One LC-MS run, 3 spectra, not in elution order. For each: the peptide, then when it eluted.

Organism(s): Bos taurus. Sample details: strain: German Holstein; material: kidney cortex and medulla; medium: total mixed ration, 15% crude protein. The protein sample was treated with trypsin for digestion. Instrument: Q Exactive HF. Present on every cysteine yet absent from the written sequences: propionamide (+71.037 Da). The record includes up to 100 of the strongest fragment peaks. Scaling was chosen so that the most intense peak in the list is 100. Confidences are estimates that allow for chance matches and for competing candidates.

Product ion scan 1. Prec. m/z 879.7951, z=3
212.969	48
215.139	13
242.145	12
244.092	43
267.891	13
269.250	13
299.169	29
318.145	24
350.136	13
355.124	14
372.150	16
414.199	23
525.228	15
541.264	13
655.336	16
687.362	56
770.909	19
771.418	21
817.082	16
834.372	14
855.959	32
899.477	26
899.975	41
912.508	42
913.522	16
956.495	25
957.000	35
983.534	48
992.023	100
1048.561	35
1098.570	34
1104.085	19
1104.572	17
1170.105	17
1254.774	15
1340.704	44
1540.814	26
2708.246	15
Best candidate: GLQN(+0.98)QIANSGLTVELDAPKPQDLSK
Conf.: high, 95%
Could also be: GLQNQ(+0.98)IANSGLTVELDAPKPQDLSK, very low, 5%
Same sequence; the site is what is uncertain.
Fragment matches for the leading candidate: 215.139: LT internal | 244.092: QN(+0.98) internal | 299.169: b3 | 372.150: QN(+0.98)Q internal | 414.199: b4 | 525.228: b5-NH3 | 655.336: b6 | 687.362: y6 | 770.909: y14²⁺ | 771.418: y14²⁺ iso1 | 855.959: y16²⁺ | 899.477: y17²⁺ | 899.975: y17²⁺ iso1 | 912.508: y8 | 956.495: y18²⁺ | 957.000: y18²⁺ iso1 | 983.534: y9 | 992.023: y19²⁺ | 1048.561: y20²⁺ | 1098.570: y10 | 1104.085: y21-NH3²⁺ | 1170.105: y22²⁺ | 1340.704: y12 | 1540.814: y14
Retention time: 69.0 min

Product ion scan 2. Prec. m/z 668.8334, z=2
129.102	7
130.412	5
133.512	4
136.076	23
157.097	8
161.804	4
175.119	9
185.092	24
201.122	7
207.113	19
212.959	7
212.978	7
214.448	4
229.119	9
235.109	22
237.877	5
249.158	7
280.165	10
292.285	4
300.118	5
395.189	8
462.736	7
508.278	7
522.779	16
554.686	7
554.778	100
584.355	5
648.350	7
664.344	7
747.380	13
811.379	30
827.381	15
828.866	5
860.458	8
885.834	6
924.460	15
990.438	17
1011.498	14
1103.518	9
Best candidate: IDPSIM(+31.99)GGM(+15.99)IVR
Conf.: high, 90%
Could also be: none close
Fragment matches: 157.097: PS-CO internal | 175.119: y1 | 185.092: PS internal | 201.122: a2 | 229.119: b2 | 300.118: DPS internal | 395.189: b4-H2O | 462.736: y8²⁺ | 508.278: b5-H2O | 522.779: y10-CH4SO²⁺ | 554.778: y10²⁺ | 584.355: y6-CH4SO | 648.350: y6 | 747.380: y7-CH4SO | 811.379: y7 | 924.460: y8 | 1011.498: y9
Retention time: 44.6 min

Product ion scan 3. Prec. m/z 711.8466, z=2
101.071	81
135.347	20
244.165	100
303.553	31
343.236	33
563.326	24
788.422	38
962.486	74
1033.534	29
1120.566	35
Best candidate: SSQSASSPQGYVPK
Conf.: very high, 99%
Could also be: none close
Fragment matches: 101.071: imm Q | 244.165: y2 | 343.236: y3 | 563.326: y5 | 788.422: y7 | 962.486: y9 | 1033.534: y10 | 1120.566: y11
Retention time: 24.7 min